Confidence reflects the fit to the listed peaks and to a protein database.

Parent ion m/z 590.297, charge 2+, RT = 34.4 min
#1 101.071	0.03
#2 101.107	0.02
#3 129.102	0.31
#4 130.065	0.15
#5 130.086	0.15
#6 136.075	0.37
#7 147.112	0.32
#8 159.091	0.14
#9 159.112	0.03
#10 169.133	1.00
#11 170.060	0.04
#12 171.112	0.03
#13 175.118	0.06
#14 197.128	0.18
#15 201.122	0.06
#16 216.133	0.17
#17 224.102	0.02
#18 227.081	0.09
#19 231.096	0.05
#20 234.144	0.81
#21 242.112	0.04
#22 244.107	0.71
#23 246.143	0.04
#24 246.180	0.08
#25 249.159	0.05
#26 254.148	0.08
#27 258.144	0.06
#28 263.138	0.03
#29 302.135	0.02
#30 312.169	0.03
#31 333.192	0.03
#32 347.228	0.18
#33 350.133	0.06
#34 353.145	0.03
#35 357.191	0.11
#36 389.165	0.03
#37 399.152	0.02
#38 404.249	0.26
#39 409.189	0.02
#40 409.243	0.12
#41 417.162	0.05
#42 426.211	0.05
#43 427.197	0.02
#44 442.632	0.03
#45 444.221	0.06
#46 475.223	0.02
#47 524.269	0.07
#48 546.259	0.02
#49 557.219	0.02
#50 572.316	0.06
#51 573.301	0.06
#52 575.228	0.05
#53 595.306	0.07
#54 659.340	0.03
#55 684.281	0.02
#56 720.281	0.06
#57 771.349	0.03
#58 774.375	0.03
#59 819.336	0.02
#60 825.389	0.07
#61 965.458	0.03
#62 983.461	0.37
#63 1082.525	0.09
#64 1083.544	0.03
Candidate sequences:
  PVGTTEADYVK 99%
PTMs: none; Elemental formula: C52H82N12O19; Calculated monoisotopic mass: 1178.5819 Da; Explained intensity: 49%; From protein: ABC transporter substrate-binding protein PnrA-like domain-containing protein (HMPREF9195_00118, A0AA87THL6); Position in protein: 76-86; Neutral mass: 1178.579 Da; Residues the ladder does not order: T5-E6
Fragment matches:
#1 101.071	0.03 (?)
#2 101.107	0.02 (imm(K))
#3 129.102	0.31 (y1-H2O)
#4 130.065	0.15 (?)
#5 130.086	0.15 (y1-NH3)
#6 136.075	0.37 (imm(Y))
#7 147.112	0.32 (y1)
#8 159.091	0.14 (?)
#9 159.112	0.03 (?)
#10 169.133	1.00 (a2)
#11 170.060	0.04 (?)
#12 171.112	0.03 (?)
#13 175.118	0.06 (?)
#14 197.128	0.18 (b2)
#15 201.122	0.06 (?)
#16 216.133	0.17 (?)
#17 224.102	0.02 (?)
#18 227.081	0.09 (?)
#19 231.096	0.05 (internal TE)
#20 234.144	0.81 (?)
#21 242.112	0.04 (?)
#22 244.107	0.71 (?)
#23 246.143	0.04 (?)
#24 246.180	0.08 (y2)
#25 249.159	0.05 (?)
#26 254.148	0.08 (b3)
#27 258.144	0.06 (internal VGT)
#28 263.138	0.03 (internal YV)
#29 302.135	0.02 (internal TEA)
#30 312.169	0.03 (?)
#31 333.192	0.03 (?)
#32 347.228	0.18 (?)
#33 350.133	0.06 (internal ADY)
#34 353.145	0.03 (?)
#35 357.191	0.11 (?)
#36 389.165	0.03 (internal GTTE)
#37 399.152	0.02 (?)
#38 404.249	0.26 (?)
#39 409.189	0.02 (?)
#40 409.243	0.12 (y3)
#41 417.162	0.05 (internal TEAD)
#42 426.211	0.05 (?)
#43 427.197	0.02 (?)
#44 442.632	0.03 (?)
#45 444.221	0.06 (?)
#46 475.223	0.02 (?)
#47 524.269	0.07 (y4)
#48 546.259	0.02 (?)
#49 557.219	0.02 (?)
#50 572.316	0.06 (?)
#51 573.301	0.06 (?)
#52 575.228	0.05 (?)
#53 595.306	0.07 (y5)
#54 659.340	0.03 (?)
#55 684.281	0.02 (?)
#56 720.281	0.06 (?)
#57 771.349	0.03 (b8)
#58 774.375	0.03 (?)
#59 819.336	0.02 (?)
#60 825.389	0.07 (y7)
#61 965.458	0.03 (y9-H2O)
#62 983.461	0.37 (y9)
#63 1082.525	0.09 (y10)
#64 1083.544	0.03 (?)

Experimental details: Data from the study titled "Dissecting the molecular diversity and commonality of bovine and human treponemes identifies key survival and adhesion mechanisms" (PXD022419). Sample details: material: cell pellet. The proteins had been digested by trypsin. Mass spectrometer: Q Exactive.